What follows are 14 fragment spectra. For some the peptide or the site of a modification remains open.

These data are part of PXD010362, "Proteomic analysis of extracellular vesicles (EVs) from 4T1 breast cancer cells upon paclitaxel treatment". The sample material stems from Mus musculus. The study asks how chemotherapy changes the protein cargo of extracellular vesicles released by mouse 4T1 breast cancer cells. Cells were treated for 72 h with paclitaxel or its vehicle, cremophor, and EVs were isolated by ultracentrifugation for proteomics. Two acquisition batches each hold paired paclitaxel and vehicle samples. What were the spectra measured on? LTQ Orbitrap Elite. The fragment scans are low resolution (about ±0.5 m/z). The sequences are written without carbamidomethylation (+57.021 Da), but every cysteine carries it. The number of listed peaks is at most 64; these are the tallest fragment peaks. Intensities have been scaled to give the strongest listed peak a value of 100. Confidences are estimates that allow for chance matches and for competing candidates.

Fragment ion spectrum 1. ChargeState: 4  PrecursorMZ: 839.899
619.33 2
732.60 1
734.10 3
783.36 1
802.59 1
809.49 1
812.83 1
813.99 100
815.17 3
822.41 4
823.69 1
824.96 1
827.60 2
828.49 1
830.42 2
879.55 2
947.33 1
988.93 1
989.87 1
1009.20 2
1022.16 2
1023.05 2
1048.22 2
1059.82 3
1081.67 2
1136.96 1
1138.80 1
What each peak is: none
Sequences that fit: unassigned
Precursor neutral mass: 3355.567 Da

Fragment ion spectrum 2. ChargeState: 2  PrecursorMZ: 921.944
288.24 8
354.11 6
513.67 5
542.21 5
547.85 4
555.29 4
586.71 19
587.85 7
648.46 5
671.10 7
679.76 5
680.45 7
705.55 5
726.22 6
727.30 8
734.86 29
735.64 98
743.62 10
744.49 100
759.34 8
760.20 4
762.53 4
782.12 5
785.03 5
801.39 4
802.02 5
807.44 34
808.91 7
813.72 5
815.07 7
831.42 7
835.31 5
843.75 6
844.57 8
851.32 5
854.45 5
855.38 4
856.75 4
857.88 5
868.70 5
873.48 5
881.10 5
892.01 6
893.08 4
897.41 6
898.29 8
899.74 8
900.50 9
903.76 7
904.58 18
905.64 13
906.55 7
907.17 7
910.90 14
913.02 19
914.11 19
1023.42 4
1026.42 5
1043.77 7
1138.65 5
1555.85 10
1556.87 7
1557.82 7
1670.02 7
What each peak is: none
Sequences that fit: no reliable match
Precursor neutral mass: 1841.873 Da

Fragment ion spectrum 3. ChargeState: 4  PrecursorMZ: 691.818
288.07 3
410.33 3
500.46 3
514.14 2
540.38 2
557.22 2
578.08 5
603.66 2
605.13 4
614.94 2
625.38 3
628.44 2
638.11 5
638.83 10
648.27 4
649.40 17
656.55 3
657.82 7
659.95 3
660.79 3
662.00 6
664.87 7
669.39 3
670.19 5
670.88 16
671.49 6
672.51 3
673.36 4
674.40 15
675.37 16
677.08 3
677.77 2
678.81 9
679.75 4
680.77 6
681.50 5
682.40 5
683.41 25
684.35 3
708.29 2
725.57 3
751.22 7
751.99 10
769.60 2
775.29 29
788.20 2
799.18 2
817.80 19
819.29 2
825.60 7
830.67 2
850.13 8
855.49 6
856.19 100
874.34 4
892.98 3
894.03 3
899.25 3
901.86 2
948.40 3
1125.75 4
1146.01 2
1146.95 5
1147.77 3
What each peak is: none
Sequences that fit: no confident match
Precursor neutral mass: 2763.243 Da

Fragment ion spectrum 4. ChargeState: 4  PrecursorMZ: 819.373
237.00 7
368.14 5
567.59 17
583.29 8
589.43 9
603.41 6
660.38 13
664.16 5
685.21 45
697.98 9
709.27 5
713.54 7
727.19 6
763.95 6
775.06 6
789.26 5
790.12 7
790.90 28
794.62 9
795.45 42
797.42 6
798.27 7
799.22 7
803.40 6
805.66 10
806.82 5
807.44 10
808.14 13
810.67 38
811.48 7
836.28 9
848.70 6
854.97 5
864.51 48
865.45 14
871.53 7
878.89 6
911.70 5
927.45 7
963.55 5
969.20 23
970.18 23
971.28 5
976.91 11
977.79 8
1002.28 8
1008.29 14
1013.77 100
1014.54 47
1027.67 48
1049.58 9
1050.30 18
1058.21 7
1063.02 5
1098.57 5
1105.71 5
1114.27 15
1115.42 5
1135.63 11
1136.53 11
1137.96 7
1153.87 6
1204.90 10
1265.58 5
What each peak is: none
Sequences that fit: not identified
Precursor neutral mass: 3273.463 Da

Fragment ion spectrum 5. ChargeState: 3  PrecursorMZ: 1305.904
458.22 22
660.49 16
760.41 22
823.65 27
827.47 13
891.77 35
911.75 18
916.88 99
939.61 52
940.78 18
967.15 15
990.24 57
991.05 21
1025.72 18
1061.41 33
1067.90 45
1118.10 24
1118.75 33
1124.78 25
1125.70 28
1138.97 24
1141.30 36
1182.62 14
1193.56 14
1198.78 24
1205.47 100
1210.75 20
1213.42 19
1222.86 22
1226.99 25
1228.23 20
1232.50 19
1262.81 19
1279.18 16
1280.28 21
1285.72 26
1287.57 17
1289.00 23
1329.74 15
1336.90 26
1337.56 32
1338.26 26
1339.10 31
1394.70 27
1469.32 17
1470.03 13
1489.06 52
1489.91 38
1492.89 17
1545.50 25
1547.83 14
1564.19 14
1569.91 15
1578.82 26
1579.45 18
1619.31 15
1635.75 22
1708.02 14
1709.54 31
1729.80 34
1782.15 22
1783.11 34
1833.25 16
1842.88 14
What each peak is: none
Sequences that fit: no confident match
Precursor neutral mass: 3914.690 Da

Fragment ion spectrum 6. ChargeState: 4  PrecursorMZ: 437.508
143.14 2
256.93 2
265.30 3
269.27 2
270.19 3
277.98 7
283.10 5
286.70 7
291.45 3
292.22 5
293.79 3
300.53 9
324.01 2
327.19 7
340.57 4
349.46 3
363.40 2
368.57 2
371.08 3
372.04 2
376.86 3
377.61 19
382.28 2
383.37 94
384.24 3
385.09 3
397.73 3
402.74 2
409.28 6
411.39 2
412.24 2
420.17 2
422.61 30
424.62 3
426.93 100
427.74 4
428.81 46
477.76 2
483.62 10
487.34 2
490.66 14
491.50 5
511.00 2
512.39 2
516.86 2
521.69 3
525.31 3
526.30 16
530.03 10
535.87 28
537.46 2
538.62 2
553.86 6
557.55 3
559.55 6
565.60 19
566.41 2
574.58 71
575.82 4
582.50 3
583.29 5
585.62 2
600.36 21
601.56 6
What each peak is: none
Sequences that fit: unidentified
Precursor neutral mass: 1746.003 Da

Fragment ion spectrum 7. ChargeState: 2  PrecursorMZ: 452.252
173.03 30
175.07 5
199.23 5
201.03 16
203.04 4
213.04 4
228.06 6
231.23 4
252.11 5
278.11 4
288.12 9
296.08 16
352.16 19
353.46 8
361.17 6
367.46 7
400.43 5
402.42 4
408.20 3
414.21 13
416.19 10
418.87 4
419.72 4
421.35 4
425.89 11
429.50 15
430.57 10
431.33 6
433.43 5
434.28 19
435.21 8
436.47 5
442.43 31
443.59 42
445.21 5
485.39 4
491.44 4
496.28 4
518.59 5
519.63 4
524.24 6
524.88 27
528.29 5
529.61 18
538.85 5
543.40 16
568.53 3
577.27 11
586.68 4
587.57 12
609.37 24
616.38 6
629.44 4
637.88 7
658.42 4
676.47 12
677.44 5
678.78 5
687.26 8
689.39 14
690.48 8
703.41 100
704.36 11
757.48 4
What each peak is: none
Sequences that fit: unidentified
Precursor neutral mass: 902.489 Da

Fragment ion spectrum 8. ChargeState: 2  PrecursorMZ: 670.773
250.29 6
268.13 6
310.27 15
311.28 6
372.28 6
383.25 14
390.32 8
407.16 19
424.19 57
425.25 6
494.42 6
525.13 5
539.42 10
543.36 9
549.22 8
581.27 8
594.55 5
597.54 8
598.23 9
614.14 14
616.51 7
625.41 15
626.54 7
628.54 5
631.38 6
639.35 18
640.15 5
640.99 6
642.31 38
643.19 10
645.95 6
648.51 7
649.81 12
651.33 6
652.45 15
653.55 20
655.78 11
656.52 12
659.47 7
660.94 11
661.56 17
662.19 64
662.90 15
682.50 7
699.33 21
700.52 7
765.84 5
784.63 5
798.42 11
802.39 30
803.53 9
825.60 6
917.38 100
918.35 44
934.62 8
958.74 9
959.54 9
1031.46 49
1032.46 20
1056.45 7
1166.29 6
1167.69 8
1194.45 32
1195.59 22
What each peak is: y9 917.38, b3 424.19, b6 639.35, b11 1194.45, b4-H3PO4 383.25, b7-H3PO4 642.31, precursor-H2O++ 662.19, b3 isotope 425.25, b6 isotope 640.15, b7-H3PO4 isotope 643.19, y9 isotope 918.35, b11 isotope 1195.59
Sequences that fit:
#1 [Acetyl]-S[Phospho]TLGASTTS[Phospho]SVK	outside chance, 30%
#2 [Acetyl]-S[Phospho]TLGASTT[Phospho]SSVK	outside chance, 30%
#3 [Acetyl]-S[Phospho]TLGASTTSS[Phospho]VK	outside chance, 15%
#4 [Acetyl]-S[Phospho]TLGAST[Phospho]TSSVK	outside chance, 10%
#5 none of these	outside chance, 15%
Precursor neutral mass: 1339.531 Da

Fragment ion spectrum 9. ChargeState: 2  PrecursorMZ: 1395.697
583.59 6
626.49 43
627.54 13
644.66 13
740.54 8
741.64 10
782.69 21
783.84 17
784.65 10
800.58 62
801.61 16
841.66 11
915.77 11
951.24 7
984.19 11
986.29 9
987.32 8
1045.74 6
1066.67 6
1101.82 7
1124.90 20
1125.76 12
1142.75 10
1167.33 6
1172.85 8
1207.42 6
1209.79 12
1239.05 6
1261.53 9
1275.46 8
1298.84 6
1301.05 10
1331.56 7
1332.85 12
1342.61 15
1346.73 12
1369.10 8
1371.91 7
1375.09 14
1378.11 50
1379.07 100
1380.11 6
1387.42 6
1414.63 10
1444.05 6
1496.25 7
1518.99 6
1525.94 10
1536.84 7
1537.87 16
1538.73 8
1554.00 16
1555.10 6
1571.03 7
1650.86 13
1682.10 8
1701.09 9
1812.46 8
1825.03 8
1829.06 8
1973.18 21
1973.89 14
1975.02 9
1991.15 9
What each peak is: none
Sequences that fit: no confident match
Precursor neutral mass: 2789.379 Da

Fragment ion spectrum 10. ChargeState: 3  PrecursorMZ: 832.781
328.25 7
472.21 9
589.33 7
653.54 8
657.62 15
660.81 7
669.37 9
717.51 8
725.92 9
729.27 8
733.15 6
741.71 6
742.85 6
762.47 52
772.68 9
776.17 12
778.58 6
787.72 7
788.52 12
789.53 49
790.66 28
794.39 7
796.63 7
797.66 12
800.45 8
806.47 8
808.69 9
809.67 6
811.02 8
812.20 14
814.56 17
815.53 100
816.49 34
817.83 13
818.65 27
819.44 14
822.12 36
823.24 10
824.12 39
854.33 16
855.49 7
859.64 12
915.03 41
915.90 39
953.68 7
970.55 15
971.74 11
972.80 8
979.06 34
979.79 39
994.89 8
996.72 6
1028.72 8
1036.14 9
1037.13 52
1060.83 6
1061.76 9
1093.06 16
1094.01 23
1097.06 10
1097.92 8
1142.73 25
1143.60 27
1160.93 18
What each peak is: y5 657.62, y8 970.55, y13++ 772.68, y14++ 822.12, y16++ 915.03, y17++ 979.06, y19++ 1093.06, y19+++ 729.27, y20++ 1142.73, y20+++ 762.47, b8 854.33, b9 953.68, y8 isotope 971.74
Sequences that fit:
#1 VIVLDKGEVRECGAPSELLQQR	secure, 99%
Mods: only the fixed ones
Calculated monoisotopic mass: 2495.3166 Da
Matched intensity: 26%
Precursor neutral mass: 2495.321 Da

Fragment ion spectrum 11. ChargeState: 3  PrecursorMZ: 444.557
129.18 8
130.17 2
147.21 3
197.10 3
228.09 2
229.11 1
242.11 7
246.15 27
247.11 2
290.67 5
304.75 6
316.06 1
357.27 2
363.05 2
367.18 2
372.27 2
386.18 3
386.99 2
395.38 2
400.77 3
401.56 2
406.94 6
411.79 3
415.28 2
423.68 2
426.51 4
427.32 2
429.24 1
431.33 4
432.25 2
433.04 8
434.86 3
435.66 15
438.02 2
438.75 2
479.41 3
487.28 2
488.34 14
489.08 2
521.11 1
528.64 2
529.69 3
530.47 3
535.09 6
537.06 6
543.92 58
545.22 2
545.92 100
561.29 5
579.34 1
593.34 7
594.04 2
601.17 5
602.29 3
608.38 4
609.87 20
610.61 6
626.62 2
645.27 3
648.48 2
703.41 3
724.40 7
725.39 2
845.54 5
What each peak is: y1 147.21, y4++ 246.15, y8++ 545.92, y9++ 609.87, b9++ 593.34
Sequences that fit:
#1 IKY[Phospho]RAEACIK	probable, 90%
Mods: phosphorylation on Y3
Calculated monoisotopic mass: 1330.6469 Da
Matched intensity: 37%
Precursor neutral mass: 1330.649 Da

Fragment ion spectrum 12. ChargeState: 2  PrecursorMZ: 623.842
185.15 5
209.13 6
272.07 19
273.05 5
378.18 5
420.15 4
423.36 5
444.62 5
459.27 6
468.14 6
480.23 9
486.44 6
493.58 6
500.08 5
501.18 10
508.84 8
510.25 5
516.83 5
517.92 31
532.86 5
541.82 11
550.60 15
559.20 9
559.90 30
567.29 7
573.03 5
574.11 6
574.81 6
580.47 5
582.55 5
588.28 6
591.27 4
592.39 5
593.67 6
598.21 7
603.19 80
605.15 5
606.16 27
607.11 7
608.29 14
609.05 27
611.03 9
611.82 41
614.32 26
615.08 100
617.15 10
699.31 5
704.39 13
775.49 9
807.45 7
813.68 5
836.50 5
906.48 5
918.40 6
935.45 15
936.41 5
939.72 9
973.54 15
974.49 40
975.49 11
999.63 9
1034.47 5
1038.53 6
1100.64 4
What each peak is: y4 567.29, y5 704.39, y6 775.49, y7 935.45, y8 1034.47, y8++ 517.92, b7 836.50, b8 999.63, b9 1100.64, y7-NH3 918.40, a2 185.15, precursor-H2O++ 615.08, y7 isotope 936.41
Sequences that fit:
#1 VLVCAHRYTK	secure, 99%
Mods: only the fixed ones
Calculated monoisotopic mass: 1245.6652 Da
Matched intensity: 27%
Precursor neutral mass: 1245.669 Da

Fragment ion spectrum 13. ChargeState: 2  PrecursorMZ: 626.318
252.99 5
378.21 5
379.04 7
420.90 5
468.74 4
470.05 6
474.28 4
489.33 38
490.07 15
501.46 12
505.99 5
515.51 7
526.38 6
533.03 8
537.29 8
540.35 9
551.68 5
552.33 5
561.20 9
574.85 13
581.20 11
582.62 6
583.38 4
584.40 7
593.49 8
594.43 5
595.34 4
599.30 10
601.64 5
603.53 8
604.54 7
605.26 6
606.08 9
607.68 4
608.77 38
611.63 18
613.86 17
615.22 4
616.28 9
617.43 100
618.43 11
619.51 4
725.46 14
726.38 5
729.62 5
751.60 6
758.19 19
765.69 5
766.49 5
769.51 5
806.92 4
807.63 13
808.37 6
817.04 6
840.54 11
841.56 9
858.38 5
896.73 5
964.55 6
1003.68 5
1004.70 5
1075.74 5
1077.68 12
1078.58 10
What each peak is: none
Sequences that fit: no confident match
Precursor neutral mass: 1250.621 Da

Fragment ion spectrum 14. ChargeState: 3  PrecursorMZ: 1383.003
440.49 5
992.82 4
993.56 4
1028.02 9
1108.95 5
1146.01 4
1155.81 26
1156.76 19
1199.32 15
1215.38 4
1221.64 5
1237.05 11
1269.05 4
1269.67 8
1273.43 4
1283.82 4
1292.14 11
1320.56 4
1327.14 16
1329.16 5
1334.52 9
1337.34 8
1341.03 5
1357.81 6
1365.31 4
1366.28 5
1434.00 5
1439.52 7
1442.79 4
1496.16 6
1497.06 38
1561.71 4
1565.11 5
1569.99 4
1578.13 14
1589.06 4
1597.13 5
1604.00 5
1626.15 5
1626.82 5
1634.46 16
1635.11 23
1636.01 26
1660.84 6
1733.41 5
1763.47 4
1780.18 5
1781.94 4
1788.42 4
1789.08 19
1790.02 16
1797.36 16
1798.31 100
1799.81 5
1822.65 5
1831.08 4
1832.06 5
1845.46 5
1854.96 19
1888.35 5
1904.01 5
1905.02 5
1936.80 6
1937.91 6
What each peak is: none
Sequences that fit: unidentified
Precursor neutral mass: 4145.987 Da